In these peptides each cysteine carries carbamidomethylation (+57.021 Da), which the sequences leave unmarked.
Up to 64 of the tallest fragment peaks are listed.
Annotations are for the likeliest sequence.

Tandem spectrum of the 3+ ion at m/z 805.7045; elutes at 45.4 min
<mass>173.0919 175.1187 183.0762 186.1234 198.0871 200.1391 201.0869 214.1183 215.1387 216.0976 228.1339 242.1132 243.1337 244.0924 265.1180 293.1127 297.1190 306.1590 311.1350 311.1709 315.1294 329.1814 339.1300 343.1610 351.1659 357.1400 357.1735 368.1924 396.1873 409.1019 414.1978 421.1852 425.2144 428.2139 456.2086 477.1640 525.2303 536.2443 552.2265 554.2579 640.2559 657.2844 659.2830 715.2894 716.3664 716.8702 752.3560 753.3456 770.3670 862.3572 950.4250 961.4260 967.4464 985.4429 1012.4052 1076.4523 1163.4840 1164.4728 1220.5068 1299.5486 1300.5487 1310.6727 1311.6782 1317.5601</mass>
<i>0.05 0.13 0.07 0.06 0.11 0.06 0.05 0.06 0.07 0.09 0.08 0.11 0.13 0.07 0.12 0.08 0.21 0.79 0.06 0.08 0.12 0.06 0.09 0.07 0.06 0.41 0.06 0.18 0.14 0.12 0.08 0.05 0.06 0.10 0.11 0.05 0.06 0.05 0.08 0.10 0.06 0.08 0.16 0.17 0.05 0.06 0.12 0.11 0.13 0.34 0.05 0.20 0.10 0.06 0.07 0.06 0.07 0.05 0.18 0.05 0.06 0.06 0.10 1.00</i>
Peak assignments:
y1 175.1187
y2 306.1590
y3 421.1852
y4 552.2265
y5 715.2894
y6 862.3572
y7 961.4260
y8 1076.4523
y9 1163.4840
y10 1220.5068
y11 1317.5601
y11^2 659.2830
b2 201.0869
b3 315.1294
b4 414.1978
b6 657.2844
b7 770.3670
y11-18 1299.5486
b2-18 183.0762
b3-18 297.1190
b4-18 396.1873
b5-18 525.2303
b6-17 640.2559
b7-18 752.3560
b7-17 753.3456
b9-18 967.4464
a2 173.0919
int NV-28 186.1234
int NT-18 198.0871
int NI-28 200.1391
int NV 214.1183
int TI 215.1387
int NT 216.0976
int NI 228.1339
int PGS 242.1132
int EN 244.0924
int INT-18 311.1709
int INT 329.1814
int NVE 343.1610
int PGSD 357.1400
int ENI 357.1735
int PGSDV 456.2086
y11-18 iso1 1300.5487
Proposed peptide: EANVENINTIPGSDVFYMDMR, 0.99
Modified residues: none | Monoisotopic mass: 2414.0882 Da | Error: +1.4 ppm | Backbone bonds with an ion: 16 of 20 | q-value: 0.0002 | Taxon: Coprothermobacter proteolyticus | Precursor neutral mass: 2414.092 Da

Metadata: Sample conditions: organism: SEM1b microbial consortium (Ruminiclostridium thermocellum, Coprothermobacter proteolyticus, Methanothermobacter thermautotrophicus and others); material: cells from culture; medium: spruce cellulose medium; time: 13 h. Peptides were produced with trypsin as the protease. The mass spectrometer used was Q Exactive, with HCD as the fragmentation method.